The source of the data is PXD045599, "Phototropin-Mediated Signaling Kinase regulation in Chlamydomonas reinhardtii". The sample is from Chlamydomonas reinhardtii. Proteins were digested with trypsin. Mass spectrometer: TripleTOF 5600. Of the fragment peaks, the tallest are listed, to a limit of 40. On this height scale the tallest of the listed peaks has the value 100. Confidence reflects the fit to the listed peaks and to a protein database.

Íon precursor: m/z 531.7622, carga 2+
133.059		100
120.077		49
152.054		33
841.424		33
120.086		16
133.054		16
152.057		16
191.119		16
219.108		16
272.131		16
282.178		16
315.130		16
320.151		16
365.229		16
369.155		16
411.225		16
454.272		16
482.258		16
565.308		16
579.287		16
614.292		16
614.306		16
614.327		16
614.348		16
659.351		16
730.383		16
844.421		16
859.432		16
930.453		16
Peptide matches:
- AFETPLAEAN [98%]
Calculated monoisotopic mass: 1061.5029 Da | Error: +6.5 ppm | Explained intensity: 45% | Bond coverage: 6 of 9 | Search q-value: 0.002 | Observed mass: 1061.510 Da | Residues whose order the peaks leave open: A1-F2, E3-T4, P5-L6
Peak identities: [(133.059, "y1"), (191.119, "a2"), (315.130, "y3-H2O"), (411.225, "int(PLAE)"), (614.306, "y6"), (659.351, "b6"), (730.383, "b7"), (841.424, "b8-H2O"), (844.421, "y8"), (859.432, "b8"), (930.453, "b9")]